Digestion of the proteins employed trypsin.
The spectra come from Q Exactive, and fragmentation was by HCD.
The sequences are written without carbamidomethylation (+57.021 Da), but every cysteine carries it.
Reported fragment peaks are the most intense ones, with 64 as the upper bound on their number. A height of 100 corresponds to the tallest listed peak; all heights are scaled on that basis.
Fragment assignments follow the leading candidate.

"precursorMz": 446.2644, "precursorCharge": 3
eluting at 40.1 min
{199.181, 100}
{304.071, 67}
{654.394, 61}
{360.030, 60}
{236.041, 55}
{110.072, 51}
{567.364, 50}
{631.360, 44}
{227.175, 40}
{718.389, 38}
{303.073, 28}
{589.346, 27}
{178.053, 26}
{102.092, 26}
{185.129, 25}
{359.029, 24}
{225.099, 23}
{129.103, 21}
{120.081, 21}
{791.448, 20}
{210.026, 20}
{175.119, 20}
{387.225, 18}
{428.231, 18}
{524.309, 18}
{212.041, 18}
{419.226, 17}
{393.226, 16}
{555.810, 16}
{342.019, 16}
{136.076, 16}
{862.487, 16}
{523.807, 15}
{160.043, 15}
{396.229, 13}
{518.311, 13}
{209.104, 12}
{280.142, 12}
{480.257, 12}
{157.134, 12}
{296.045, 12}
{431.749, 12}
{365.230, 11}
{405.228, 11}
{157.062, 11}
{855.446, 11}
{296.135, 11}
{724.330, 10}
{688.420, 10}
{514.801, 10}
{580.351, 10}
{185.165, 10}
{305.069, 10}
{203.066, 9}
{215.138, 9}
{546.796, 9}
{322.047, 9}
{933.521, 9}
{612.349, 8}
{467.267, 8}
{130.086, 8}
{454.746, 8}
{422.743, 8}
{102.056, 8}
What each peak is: 175.12 (y1) | 631.36 (y5) | 718.39 (y6) | 855.45 (y7) | 428.23 (y7^2) | 555.81 (y10^2) | 612.35 (y11^2) | 227.18 (b2) | 567.36 (y5-CH4SO) | 654.39 (y6-CH4SO) | 791.45 (y7-CH4SO) | 396.23 (y7-CH4SO^2) | 419.23 (y7-H2O^2) | 862.49 (y8-CH4SO) | 454.75 (y8-H2O^2) | 933.52 (y9-CH4SO) | 523.81 (y10-CH4SO^2) | 546.80 (y10-H2O^2) | 580.35 (y11-CH4SO^2) | 688.42 (b7-H2O) | 199.18 (a2) | 280.14 (internal AAH) | 296.14 (internal AHS) | 393.23 (internal LAAH) | 110.07 (imm. H) | 524.31 (y10-CH4SO^2 isotope)
Top candidate: ILLAAHSPVLM(ox)R
Probability: 99%
Alternative assignments: none in contention
Intensity explained: 47% | Bond coverage: 6 of 11 | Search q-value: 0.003 | Precursor neutral mass: 1335.771 Da | Stretches of unproven order: L3-A5, P8-M11